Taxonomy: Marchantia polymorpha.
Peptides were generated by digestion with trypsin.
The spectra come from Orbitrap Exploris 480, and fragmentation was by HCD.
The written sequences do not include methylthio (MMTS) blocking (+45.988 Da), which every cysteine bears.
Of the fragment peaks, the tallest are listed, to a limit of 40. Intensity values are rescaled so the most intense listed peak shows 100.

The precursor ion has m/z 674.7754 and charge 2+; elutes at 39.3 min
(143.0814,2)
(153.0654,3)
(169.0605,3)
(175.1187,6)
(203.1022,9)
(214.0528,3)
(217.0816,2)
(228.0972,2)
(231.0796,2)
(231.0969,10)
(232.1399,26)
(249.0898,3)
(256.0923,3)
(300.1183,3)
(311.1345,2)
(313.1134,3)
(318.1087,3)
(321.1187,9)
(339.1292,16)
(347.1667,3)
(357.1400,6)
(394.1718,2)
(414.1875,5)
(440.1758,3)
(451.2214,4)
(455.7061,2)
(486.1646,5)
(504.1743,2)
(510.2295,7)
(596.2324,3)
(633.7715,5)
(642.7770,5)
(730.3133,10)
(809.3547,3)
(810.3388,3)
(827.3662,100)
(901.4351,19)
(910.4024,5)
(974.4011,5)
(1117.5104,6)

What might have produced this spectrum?
EGSTM[Oxidation]PGYYDGR (99%)

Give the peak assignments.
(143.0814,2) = ?
(153.0654,3) = ?
(169.0605,3) = b2-H2O
(175.1187,6) = y1
(203.1022,9) = ?
(214.0528,3) = ?
(217.0816,2) = ?
(228.0972,2) = ?
(231.0796,2) = internal TM[Oxidation]-H2O
(231.0969,10) = ?
(232.1399,26) = y2
(249.0898,3) = internal TM[Oxidation]
(256.0923,3) = b3-H2O
(300.1183,3) = ?
(311.1345,2) = ?
(313.1134,3) = ?
(318.1087,3) = ?
(321.1187,9) = ?
(339.1292,16) = ?
(347.1667,3) = y3
(357.1400,6) = b4-H2O
(394.1718,2) = ?
(414.1875,5) = y7++
(440.1758,3) = ?
(451.2214,4) = ?
(455.7061,2) = ?
(486.1646,5) = ?
(504.1743,2) = b5-H2O
(510.2295,7) = y4
(596.2324,3) = internal PGYYD
(633.7715,5) = ?
(642.7770,5) = precursor-CH4SO++
(730.3133,10) = y6
(809.3547,3) = y7-H2O
(810.3388,3) = y7-NH3
(827.3662,100) = y7
(901.4351,19) = ?
(910.4024,5) = y8-CH4SO
(974.4011,5) = y8
(1117.5104,6) = ?

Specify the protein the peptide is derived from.
Ribulose bisphosphate carboxylase small subunit domain-containing protein (AXG93_136s1100, A0A176W6U3), residues 248 to 259 (shared; other genes: 3).

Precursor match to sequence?
The theoretical m/z is 674.7773, which gives an error of -2.9 ppm.

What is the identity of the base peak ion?
m/z 827.3662 is y7: the last 7 residues (PGYYDGR), charge 1+.